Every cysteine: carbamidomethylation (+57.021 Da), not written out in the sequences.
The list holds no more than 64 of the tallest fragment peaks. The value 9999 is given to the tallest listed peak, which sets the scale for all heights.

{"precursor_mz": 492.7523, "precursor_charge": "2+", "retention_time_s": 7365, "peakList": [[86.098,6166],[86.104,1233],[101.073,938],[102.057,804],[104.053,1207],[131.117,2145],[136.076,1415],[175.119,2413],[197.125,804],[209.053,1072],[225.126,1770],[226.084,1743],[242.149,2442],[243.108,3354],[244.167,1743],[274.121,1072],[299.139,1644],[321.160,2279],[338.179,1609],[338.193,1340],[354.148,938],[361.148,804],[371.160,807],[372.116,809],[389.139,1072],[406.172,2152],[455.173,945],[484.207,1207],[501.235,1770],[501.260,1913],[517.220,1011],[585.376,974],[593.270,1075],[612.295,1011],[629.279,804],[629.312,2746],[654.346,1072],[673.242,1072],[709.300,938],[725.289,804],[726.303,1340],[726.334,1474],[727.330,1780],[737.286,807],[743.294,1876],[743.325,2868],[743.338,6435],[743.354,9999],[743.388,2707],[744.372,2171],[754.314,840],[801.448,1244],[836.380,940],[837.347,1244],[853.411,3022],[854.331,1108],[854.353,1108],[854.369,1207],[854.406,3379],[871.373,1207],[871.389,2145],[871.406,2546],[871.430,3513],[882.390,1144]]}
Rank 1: IQNQYYR
Confidence: 99%
Mods: none
Molecular formula: C44H65N13O13
Precursor error: +7.7 ppm
Precursor neutral mass: 983.490 Da
Annotation:
* 743.354 = y5
* 86.098 = imm L/I
* 629.312 = y4
* 871.406 = y6
* 242.149 = b2
* 175.119 = y1
* 321.160 = y2-NH3
* 406.172 = internal NQY
* 225.126 = b2-NH3
* 501.235 = y3
* 338.179 = y2
* 726.334 = y5-NH3
* 136.076 = imm Y
* 484.207 = y3-NH3
* 854.369 = y6-NH3
* 612.295 = y4-NH3
* 101.073 = imm Q

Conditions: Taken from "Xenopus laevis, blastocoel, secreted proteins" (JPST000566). Source species: Xenopus laevis. Protein cleavage by trypsin.